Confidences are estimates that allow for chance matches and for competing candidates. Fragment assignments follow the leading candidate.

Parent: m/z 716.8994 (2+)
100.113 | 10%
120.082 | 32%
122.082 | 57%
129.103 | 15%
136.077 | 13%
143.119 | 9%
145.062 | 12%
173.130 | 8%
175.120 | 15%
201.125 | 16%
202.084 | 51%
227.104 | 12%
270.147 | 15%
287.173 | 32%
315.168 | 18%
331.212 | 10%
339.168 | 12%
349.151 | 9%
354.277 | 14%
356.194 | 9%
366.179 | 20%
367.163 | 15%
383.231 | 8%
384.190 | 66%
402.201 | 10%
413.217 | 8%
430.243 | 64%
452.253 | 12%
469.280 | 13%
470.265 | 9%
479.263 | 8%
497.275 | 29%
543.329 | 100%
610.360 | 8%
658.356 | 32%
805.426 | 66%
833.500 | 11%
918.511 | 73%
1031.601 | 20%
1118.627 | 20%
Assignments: 175.120 -> y1, 430.243 -> y4, 543.329 -> y5, 658.356 -> y6, 805.426 -> y7, 918.511 -> y8, 1031.601 -> y9, 1118.627 -> y10, 145.062 -> b2, 202.084 -> b3, 315.168 -> b4, 402.201 -> b5, 413.217 -> y4-NH3, 384.190 -> b5-H2O, 497.275 -> b6-H2O, 610.360 -> b7-H2O, 287.173 -> a4, 173.130 -> int(LS-CO), 201.125 -> int(LS), 120.082 -> imm F
Potential peptides: {"SGGLSILFDLPSAR": 0.99}
Formula: C64H105N17O20
Monoisotopic mass: 1431.7722 Da
Share of listed intensity explained: 71%
Bond coverage: 10 of 13
Neutral mass: 1431.784 Da
Order not shown by the fragments: S1-G2, P11-A13

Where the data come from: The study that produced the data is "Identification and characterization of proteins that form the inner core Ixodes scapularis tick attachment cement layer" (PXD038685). Species listed for the study: Ixodes scapularis and Oryctolagus cuniculus. Protein cleavage by trypsin. Recorded on Q Exactive HF.